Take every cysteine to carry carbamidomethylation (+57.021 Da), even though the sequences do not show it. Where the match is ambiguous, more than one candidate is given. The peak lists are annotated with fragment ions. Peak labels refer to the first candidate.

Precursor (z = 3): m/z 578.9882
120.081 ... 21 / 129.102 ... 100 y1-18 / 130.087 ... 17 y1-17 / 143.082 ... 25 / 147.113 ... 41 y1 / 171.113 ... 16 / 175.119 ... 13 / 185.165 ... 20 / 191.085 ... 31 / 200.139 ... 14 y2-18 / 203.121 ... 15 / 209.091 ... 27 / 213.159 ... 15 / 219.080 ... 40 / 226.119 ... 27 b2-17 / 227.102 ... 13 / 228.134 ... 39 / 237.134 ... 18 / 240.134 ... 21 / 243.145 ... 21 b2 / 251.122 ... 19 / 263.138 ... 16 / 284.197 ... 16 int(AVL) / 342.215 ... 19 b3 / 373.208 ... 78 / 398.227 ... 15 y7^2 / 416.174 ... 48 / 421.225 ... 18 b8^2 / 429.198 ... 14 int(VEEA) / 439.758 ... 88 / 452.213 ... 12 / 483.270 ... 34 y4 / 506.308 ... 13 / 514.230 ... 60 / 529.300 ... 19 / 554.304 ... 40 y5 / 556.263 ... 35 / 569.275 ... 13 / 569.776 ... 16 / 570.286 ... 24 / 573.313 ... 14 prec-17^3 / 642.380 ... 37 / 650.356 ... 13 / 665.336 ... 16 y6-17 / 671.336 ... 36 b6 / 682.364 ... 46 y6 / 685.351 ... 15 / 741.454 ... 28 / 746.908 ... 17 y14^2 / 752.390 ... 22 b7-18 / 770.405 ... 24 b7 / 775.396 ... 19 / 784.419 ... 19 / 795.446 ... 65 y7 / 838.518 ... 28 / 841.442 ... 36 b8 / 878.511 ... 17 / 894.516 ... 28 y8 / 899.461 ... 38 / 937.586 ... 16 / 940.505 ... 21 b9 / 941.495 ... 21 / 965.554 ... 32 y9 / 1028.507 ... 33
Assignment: NKVEEAVAVLQAHQAK
Confidence: 0.99
Modified residues: none
Chemical formula: C75H127N23O24
Explained intensity: 41%
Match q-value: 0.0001
Protein's organism: Psylliodes chrysocephalus
Observed mass: 1733.943 Da

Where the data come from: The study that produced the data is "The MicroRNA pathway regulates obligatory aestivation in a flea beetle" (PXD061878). The sample originates from Psylliodes chrysocephalus. Sample conditions: material: whole body, adult females (pool of 4). Protease for the digest: trypsin. Fragmentation was carried out by HCD, with Q Exactive as the instrument.